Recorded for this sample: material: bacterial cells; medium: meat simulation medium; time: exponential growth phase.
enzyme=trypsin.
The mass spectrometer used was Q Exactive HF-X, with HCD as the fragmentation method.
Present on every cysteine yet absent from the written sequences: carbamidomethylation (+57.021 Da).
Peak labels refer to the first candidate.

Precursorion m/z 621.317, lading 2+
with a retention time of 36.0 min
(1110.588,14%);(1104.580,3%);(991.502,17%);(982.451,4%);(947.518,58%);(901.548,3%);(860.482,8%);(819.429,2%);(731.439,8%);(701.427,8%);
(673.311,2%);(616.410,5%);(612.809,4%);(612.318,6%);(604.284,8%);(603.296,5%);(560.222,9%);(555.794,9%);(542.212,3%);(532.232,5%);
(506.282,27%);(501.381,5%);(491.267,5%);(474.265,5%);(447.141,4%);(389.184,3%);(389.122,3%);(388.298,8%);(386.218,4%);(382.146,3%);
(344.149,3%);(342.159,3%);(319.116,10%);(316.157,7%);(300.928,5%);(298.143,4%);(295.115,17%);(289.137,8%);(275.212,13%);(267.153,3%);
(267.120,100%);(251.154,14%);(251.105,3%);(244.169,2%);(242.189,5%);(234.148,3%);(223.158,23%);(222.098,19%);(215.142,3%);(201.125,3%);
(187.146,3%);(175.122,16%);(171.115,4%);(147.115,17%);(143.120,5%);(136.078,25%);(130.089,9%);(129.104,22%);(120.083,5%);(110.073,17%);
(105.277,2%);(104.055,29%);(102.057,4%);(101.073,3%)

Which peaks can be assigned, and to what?
102.057 -> imm(E), 104.055 -> imm(M), 129.104 -> y1-H2O, 130.089 -> y1-NH3, 136.078 -> imm(Y), 147.115 -> y1, 242.189 -> internal IK, 251.105 -> internal YS, 267.120 -> a2, 275.212 -> y2, 295.115 -> b2, 344.149 -> internal DDI, 382.146 -> b3, 388.298 -> y3, 447.141 -> internal SEDD, 474.265 -> y8++, 501.381 -> y4, 555.794 -> y9++, 612.318 -> p-H2O++, 612.809 -> p-NH3++, 616.410 -> y5, 731.439 -> y6, 860.482 -> y7, 947.518 -> y8, 1110.588 -> y9

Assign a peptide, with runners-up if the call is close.
MYSEDDIIKK, 99%

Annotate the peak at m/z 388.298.
m/z 388.298 corresponds to y3, i.e. the last 3 residues (IKK), charge 1+.

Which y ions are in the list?
y1, y2, y3, y4, y5, y6, y7, y8 and y9.

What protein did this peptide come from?
Master regulator for biofilm formation via regulation of RNase Y (rnyA, A0A1D2L3A4, Brochothrix thermosphacta), residues 1 to 10.

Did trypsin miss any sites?
Missed cleavage count: 1; located after K9.